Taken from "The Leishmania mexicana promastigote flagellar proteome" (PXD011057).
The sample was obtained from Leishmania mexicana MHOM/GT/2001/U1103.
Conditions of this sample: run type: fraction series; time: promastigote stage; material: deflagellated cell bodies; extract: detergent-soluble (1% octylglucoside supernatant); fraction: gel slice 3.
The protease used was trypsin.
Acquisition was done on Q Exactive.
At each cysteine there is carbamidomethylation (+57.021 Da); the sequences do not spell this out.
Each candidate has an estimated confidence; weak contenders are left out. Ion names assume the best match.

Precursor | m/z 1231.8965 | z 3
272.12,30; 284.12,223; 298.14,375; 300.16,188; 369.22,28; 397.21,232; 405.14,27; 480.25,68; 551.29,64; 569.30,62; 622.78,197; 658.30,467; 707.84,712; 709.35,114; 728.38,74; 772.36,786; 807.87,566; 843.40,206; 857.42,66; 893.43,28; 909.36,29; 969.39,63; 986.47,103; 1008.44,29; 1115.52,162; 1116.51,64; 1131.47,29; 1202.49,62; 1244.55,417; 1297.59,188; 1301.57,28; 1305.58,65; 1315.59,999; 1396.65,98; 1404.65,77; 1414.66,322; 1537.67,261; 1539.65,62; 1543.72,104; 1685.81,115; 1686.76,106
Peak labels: y9 = 969.39, y15 = 1537.67, b7 = 728.38, b8 +E = 857.42, b9 +E = 986.47, b10 +E = 1115.52, b11 +E = 1244.55, b12 +A = 1315.59, b13 +V = 1414.66, b14 +E = 1543.72, y13-CH4SO = 1305.58, b12-H2O = 1297.59, b13-H2O = 1396.65, int(EAA) = 272.12, int(PAE) = 298.14, int(EAV) = 300.16, int(PAEV) = 397.21, int(M[Oxidation]EQ) = 405.14
Possible sequences:
* LGLSLDEEEEEAVEAAVAETAPAEVTAGTSSM[Oxidation]EQVD (fairly confident)
Calculated monoisotopic mass: 3692.6622 Da; Mass error: +1.5 ppm; Share of listed intensity explained: 48%; Bonds covered: 10 of 35; Protein match: Heat shock protein 83-1 (LMXM_32_0312, E9B3L2); Protein positions: 666-701